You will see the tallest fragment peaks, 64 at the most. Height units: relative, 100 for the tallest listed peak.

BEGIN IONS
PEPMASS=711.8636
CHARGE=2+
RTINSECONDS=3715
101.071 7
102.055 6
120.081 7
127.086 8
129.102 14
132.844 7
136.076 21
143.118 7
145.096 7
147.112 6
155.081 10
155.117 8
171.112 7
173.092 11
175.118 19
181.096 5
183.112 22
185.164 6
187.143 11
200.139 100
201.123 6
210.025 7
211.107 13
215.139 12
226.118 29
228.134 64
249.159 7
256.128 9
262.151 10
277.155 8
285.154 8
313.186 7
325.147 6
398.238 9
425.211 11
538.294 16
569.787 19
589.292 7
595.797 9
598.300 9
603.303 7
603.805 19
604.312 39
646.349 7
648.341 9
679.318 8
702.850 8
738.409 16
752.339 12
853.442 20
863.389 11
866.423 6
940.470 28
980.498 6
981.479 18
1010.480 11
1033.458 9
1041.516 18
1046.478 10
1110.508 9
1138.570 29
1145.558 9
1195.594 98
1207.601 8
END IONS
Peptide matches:
#1 NIGPTSDTVLYSR (prob. 0.99)
Modified residues: none; Bond coverage: 10 of 12; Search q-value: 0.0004
Interpreted peaks: y(1) +R 175.118, y(2) +S 262.151, y(3) +Y 425.211, y(4) +L 538.294, y(6) +TV 738.409, y(7) +D 853.442, y(8) +S 940.470, y(9) +T 1041.516, y(10) +P 1138.570, y(10)^2+ 569.787, y(11) +G 1195.594, y(11)^2+ 598.300, b(2) +NI 228.134, b(3) +G 285.154, y(11)-H2O^2+ 589.292, b(2)-NH3 211.107, b(10)-H2O 980.498, b(10)-NH3 981.479, a(2) 200.139, prec-H2O^2+ 702.850, internal-GP-CO 127.086, internal-IG-CO 143.118, internal-GP 155.081, internal-IG 171.112, internal-TV-H2O 183.112, internal-TV 201.123, internal-LY-CO 249.159, internal-GPT 256.128, internal-LY 277.155, immonium Y 136.076

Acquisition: Sample source (organism): Marchantia polymorpha. Sample conditions: run type: fraction series; material: thallus with rhizoids; pooled conditions: Tak-1, Tak-2, Mpfer-1, Mpmri-1; extract: strong cation exchange fractionation; fraction: SCX fraction 5. The digest was prepared with trypsin. MS/MS on Q Exactive Plus, fragmentation by HCD.